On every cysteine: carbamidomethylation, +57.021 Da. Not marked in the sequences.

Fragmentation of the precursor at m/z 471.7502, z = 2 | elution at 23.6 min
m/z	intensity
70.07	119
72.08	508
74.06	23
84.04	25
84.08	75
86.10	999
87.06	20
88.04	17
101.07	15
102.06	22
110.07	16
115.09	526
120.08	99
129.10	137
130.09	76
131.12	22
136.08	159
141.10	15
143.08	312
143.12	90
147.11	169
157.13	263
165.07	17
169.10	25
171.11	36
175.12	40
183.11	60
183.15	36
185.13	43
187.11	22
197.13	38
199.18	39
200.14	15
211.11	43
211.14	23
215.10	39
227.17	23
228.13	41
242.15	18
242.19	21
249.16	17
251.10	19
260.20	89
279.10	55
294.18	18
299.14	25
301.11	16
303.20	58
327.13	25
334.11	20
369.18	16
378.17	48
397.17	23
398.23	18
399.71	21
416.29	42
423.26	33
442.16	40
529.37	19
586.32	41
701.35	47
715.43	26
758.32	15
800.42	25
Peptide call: AAVDYYLK
Probability correct: 0.99
Alternative assignments: n/a
Modifications: none; Formula: C45H67N9O13; Monoisotopic mass: 941.4858 Da; Precursor error: +0.0 ppm; Cleavages seen: 6 of 7
Fragment matches: 147.11 -> y1 | 260.20 -> y2 | 423.26 -> y3 | 586.32 -> y4 | 701.35 -> y5 | 800.42 -> y6 | 143.08 -> b2 | 242.15 -> b3 | 129.10 -> y1-18 | 130.09 -> y1-17 | 242.19 -> y2-18 | 115.09 -> a2 | 143.12 -> internal AV-28 | 171.11 -> internal AV | 187.11 -> internal VD-28 | 215.10 -> internal VD | 251.10 -> internal DY-28 | 279.10 -> internal DY | 299.14 -> internal YY-28 | 327.13 -> internal YY | 378.17 -> internal VDY | 442.16 -> internal DYY | 72.08 -> immonium V | 84.08 -> immonium K-17 | 86.10 -> immonium L/I | 88.04 -> immonium D | 136.08 -> immonium Y
Looks chimeric with: LNGEIIGVK (2+, m/z 471.78): 228.13 -> b2 | 303.20 -> y3 | 416.29 -> y4 | 529.37 -> y5 | 715.43 -> y7

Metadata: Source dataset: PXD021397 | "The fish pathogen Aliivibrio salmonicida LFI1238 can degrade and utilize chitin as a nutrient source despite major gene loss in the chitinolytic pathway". Material from Aliivibrio salmonicida LFI1238 was analysed. Conditions of this sample: strain: LFI1238; medium: minimal medium with 1% beta-chitin as sole carbon source; time: mid-exponential phase. Peptides were generated by digestion with trypsin. The mass spectrometer used was Q Exactive, with HCD as the fragmentation method.